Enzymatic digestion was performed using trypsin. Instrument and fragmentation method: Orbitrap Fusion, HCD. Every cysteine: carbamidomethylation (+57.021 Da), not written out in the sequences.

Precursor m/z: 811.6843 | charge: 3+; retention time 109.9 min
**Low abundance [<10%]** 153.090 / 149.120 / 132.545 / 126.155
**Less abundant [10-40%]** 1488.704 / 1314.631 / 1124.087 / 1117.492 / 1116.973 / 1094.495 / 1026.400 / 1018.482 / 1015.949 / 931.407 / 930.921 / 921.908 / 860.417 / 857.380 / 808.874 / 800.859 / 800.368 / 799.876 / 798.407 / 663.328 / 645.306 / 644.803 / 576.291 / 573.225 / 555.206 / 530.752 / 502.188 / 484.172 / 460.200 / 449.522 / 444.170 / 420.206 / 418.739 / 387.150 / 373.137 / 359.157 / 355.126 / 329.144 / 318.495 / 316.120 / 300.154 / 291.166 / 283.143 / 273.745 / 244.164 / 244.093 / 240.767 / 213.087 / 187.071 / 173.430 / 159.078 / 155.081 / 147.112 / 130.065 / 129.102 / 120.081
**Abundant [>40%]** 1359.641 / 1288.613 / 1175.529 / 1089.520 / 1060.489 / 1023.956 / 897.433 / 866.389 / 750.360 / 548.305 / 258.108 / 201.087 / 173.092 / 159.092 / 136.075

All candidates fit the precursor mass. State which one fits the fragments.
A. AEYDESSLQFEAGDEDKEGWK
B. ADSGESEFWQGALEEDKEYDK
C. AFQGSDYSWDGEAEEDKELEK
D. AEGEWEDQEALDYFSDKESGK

Pick D, AEGEWEDQEALDYFSDKESGK.

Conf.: 0.99
Peaks accounted for:
147.112  y_1
291.166  y_3
420.206  y_4
548.305  y_5
663.328  y_6
750.360  y_7
897.433  y_8
1060.489  y_9
530.752  y_9++
1175.529  y_10
1288.613  y_11
644.803  y_11++
1359.641  y_12
1488.704  y_13
808.874  y_14++
866.389  y_15++
930.921  y_16++
1023.956  y_17++
1116.973  y_19++
201.087  b_2
258.108  b_3
387.150  b_4
573.225  b_5
129.102  y_1-H2O
799.876  y_14-H2O++
800.368  y_14-NH3++
857.380  y_15-H2O++
921.908  y_16-H2O++
173.092  a_2
359.157  a_4
159.078  int EG-CO
187.071  int EG
244.093  int DQ
300.154  int ALD
329.144  int QEA
355.126  int EDQ-H2O
373.137  int EDQ
444.170  int DQEA
460.200  int SDKE
120.081  imm(F)
136.075  imm(Y)
159.092  imm(W)
645.306  y_11++ M+1